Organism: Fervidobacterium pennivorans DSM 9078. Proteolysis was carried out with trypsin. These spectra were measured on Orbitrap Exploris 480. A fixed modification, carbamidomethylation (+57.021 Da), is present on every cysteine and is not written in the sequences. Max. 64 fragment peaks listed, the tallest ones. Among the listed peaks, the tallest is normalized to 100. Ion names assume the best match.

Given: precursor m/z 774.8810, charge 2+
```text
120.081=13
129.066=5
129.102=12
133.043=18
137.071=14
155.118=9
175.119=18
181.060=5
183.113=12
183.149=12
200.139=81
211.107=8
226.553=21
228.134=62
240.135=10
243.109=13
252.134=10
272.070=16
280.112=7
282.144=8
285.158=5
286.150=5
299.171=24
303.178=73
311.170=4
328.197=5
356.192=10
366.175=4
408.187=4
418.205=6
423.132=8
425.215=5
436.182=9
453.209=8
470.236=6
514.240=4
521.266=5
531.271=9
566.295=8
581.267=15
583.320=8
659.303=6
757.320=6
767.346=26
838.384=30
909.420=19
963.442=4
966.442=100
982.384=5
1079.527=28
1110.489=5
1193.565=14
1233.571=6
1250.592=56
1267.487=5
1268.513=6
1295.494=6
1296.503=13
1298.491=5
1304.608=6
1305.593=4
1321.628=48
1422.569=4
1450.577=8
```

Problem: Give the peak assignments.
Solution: 175.119 -> y1 | 303.178 -> y2 | 418.205 -> y3 | 581.267 -> y4 | 767.346 -> y5 | 838.384 -> y6 | 909.420 -> y7 | 966.442 -> y8 | 1079.527 -> y9 | 1193.565 -> y10 | 1250.592 -> y11 | 1321.628 -> y12 | 228.134 -> b2 | 299.171 -> b3 | 356.192 -> b4 | 470.236 -> b5 | 583.320 -> b6 | 286.150 -> y2-NH3 | 1233.571 -> y11-NH3 | 1304.608 -> y12-NH3 | 211.107 -> b2-NH3 | 282.144 -> b3-NH3 | 453.209 -> b5-NH3 | 566.295 -> b6-NH3 | 200.139 -> a2 | 328.197 -> a4 | 129.066 -> internal AG | 243.109 -> internal AGN | 285.158 -> internal GNL

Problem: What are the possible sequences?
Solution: NLAGNLGAAWYDQR
Conf.: confident, 99%

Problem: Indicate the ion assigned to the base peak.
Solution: m/z 966.442 represents y8, namely the last 8 residues (GAAWYDQR), charge 1+.

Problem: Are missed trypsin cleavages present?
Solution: There are none.

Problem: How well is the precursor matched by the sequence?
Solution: The theoretical value, m/z 774.8813, yields a relative error of -0.4 ppm.